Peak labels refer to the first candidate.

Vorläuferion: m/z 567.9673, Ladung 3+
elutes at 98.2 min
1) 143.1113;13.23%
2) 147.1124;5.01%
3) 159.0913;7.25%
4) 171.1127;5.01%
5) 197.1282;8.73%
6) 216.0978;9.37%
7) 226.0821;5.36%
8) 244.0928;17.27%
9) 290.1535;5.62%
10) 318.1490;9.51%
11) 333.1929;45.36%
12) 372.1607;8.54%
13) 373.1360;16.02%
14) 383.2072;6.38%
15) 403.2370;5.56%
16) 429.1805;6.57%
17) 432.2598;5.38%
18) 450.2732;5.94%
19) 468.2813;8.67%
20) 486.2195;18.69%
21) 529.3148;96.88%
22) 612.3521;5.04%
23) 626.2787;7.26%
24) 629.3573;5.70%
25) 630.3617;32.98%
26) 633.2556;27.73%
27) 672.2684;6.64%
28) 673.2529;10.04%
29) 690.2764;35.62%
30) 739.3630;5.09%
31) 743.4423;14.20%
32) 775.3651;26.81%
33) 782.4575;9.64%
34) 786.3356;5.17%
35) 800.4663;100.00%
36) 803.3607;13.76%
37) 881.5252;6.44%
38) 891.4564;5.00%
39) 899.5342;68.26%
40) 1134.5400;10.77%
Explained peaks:
y7+ 800.4663
y4+ 529.3148
y8+ 899.5342
y2+ 333.1929
b6+ 690.2764
y5+ 630.3617
b5+ 633.2556
a7+ 775.3651
b4+ 486.2195
b2+ 244.0928
b3+ 373.1360
y6+ 743.4423
b7+ 803.3607
b6-NH3+ 673.2529
y7-H2O+ 782.4575
int. LM(ox)G 318.1490
a2+ 216.0978
int. PV 197.1282
b6-CH4SO+ 626.2787
imm(W) 159.0913
b6-H2O+ 672.2684
y8-H2O+ 881.5252
int. PVW 383.2072
y8++ 450.2732
y3+ 432.2598
b2-H2O+ 226.0821
b7-NH3+ 786.3356
b7-CH4SO+ 739.3630
y5-H2O+ 612.3521
int. GI 171.1127
y1+ 147.1124
Leading candidate: NEELM(ox)GIVGLTPVWK
Estimated confidence: secure, 99%
Explained intensity: 90% | Cleavages seen: 13 of 14 | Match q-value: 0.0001 | Protein match: Glutamate dehydrogenase (g.30546, A0A1B6F7Z4) | Observed mass: 1700.880 Da | Order not fixed by the main ion series: N1-E2

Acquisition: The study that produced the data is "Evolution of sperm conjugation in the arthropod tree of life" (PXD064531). Digest: trypsin. For these measurements the instrument was Orbitrap Fusion Lumos.